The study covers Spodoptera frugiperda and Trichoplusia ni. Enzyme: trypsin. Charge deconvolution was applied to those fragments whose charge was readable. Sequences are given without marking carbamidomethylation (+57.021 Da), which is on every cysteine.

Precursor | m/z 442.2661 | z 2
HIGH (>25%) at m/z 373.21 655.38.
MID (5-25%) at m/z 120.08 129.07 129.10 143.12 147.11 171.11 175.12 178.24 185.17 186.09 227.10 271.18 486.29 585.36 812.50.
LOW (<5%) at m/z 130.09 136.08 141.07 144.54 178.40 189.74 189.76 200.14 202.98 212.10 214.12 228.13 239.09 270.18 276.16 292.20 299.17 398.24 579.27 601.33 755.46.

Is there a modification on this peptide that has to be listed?
Nope.

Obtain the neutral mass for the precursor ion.
Applying (m/z − 1.00728) × 2 yields 882.518 Da.

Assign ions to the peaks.
m/z 373.21: y3
m/z 585.36: y5
m/z 143.12: int GI-CO
m/z 271.18: a4
m/z 486.29: y4
m/z 227.10: int PE
m/z 129.07: b2
m/z 186.09: b3
m/z 147.11: y1
m/z 812.50: y8
m/z 129.10: y1-H2O
m/z 171.11: int GI
m/z 398.24: b5
m/z 228.13: int GGI
m/z 755.46: y7
m/z 299.17: b4
m/z 276.16: y2
m/z 270.18: int GIV
m/z 130.09: y1-NH3

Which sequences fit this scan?
AGGIVIPEK
Confidence in the match: very strong, 99%

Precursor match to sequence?
By calculation the m/z is 442.2660, which means an error of +0.2 ppm.

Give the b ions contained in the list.
b2, b3, b4 and b5.

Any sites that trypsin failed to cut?
None.